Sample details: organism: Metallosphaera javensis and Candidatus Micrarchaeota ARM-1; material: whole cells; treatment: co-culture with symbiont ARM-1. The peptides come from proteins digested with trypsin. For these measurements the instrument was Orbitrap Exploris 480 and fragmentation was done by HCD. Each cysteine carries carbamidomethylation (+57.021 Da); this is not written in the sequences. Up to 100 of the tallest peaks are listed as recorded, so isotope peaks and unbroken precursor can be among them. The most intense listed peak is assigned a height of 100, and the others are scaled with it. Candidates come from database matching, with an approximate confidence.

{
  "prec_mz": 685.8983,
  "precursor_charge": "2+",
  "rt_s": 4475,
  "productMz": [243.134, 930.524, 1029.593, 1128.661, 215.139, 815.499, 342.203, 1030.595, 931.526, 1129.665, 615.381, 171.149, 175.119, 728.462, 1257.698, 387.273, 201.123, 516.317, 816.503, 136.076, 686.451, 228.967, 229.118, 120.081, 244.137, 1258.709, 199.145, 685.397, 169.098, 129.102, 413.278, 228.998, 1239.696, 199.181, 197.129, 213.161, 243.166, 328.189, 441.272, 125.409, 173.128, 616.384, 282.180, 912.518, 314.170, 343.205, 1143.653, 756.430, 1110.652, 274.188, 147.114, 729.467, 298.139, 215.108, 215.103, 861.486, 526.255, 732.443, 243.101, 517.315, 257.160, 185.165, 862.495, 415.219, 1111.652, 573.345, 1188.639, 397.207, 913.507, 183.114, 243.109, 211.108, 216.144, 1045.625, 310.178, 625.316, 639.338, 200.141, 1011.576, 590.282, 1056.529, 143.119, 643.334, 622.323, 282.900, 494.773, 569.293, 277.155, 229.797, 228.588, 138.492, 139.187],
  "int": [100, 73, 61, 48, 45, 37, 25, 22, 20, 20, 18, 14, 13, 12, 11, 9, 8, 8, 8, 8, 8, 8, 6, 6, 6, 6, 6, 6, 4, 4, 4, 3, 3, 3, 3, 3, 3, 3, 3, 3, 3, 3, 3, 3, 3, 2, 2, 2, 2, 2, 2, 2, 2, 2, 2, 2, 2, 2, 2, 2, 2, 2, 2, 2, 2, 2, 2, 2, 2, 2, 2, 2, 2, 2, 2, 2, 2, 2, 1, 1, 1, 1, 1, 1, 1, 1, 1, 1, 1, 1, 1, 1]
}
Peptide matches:
* LEVVDSLVELVR (very high, 99%)
Modifications: none
Matched intensity: 85%
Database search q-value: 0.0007
Annotation: 175.119 = y1, 274.188 = y2, 387.273 = y3, 516.317 = y4, 615.381 = y5, 728.462 = y6, 815.499 = y7, 930.524 = y8, 1029.593 = y9, 1128.661 = y10, 1257.698 = y11, 243.134 = b2, 342.203 = b3, 441.272 = b4, 643.334 = b6, 257.160 = y2-NH3, 912.518 = y8-H2O, 913.507 = y8-NH3, 1011.576 = y9-H2O, 1110.652 = y10-H2O, 1239.696 = y11-H2O, 625.316 = b6-H2O, 215.139 = a2, 413.278 = a4, 171.149 = int(VV-CO), 173.128 = int(SL-CO), 183.114 = int(SL-H2O), 185.165 = int(LV-CO), 199.145 = int(VV), 201.123 = int(SL), 211.108 = int(EV-H2O), 213.161 = int(LV), 215.103 = int(VD), 229.118 = int(EV), 310.178 = int(EVV-H2O), 314.170 = int(VVD), 328.189 = int(EVV), 415.219 = int(VDSL), 216.144 = a2 isotope, 244.137 = b2 isotope, 343.205 = b3 isotope, 616.384 = y5 isotope, 729.467 = y6 isotope, 816.503 = y7 isotope, 931.526 = y8 isotope, 1030.595 = y9 isotope, 1111.652 = y10-H2O isotope, 1129.665 = y10 isotope, 1258.709 = y11 isotope